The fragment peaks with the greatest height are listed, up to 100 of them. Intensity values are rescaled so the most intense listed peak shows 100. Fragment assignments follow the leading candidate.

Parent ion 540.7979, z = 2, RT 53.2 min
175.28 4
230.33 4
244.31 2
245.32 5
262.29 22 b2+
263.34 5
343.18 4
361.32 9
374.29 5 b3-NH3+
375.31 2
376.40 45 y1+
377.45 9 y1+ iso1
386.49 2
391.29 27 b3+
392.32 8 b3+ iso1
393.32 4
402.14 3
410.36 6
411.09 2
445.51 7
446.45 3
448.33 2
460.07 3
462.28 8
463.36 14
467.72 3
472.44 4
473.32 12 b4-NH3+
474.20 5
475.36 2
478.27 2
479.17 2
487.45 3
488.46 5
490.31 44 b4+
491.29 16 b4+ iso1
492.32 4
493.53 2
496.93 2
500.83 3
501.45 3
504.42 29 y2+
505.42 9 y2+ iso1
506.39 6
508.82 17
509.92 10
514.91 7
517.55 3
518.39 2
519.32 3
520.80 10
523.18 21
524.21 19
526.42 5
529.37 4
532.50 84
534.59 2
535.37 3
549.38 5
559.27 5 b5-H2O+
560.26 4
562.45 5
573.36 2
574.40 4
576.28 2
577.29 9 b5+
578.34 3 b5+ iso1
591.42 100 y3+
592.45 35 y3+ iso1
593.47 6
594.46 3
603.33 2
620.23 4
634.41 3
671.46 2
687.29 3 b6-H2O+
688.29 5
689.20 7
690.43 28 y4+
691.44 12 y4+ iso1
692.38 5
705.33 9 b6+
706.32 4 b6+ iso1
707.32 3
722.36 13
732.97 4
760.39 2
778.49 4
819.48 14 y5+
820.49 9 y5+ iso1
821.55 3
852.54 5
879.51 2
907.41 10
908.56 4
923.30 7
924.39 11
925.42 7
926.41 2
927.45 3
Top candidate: FNEVSQK[+229.1629]
Posterior probability: 0.99
Other candidates: none
Calculated monoisotopic mass: 1079.5814 Da
Matched intensity: 49%
Organism: Mus musculus
Order not fixed by the main ion series: F1-N2

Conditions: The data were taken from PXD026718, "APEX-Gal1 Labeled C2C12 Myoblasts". The sample analysed here came from Mus musculus. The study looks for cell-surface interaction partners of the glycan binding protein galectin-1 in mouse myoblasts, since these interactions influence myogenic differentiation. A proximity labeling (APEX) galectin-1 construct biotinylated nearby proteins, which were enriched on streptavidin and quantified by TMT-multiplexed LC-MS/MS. The peptides come from proteins digested with trypsin. Spectra were recorded on Orbitrap Fusion using CID fragmentation. Fragment m/z values are accurate only to about 0.5.